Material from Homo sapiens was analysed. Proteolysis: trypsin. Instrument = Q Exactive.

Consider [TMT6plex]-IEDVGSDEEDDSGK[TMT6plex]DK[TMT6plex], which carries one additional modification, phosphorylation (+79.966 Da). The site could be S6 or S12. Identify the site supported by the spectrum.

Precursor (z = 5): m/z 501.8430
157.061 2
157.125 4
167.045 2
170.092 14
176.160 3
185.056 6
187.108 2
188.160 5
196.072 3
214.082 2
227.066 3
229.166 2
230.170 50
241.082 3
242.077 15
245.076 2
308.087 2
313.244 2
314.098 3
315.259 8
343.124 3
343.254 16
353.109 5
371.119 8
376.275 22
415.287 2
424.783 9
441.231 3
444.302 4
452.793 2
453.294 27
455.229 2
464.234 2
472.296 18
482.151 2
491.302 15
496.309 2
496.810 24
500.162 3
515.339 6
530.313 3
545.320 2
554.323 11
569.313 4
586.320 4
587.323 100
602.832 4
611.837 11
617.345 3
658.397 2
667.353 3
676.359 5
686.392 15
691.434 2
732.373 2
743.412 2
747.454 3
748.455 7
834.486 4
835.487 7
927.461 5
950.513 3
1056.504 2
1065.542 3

Modified at S6: [TMT6plex]-IEDVGS[Phospho]DEEDDSGK[TMT6plex]DK[TMT6plex]. The site that agrees with y5²⁺ at 496.810, y6²⁺ at 554.323 and y7²⁺ at 611.837 is S6 and not S12.

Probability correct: 99%
Matched peaks:
587.323  b3
230.170  intact tag
453.294  y4²⁺
496.810  y5²⁺
376.275  y1
472.296  b2
343.254  b1
686.392  b4
491.302  y2
554.323  y6²⁺
611.837  y7²⁺
424.783  y3²⁺
315.259  a1
927.461  b7-H3PO4
676.359  y8²⁺
569.313  b3-H2O
602.832  y7-H2O²⁺
444.302  a2
617.345  internal DSGK[TMT6plex]
667.353  y8-H2O²⁺
530.313  internal GK[TMT6plex]D
227.066  internal ED-H2O
415.287  internal GK[TMT6plex]
545.320  y6-H2O²⁺
658.397  a4
732.373  y9-NH3²⁺
245.076  internal ED
1056.504  b8-H3PO4
743.412  b5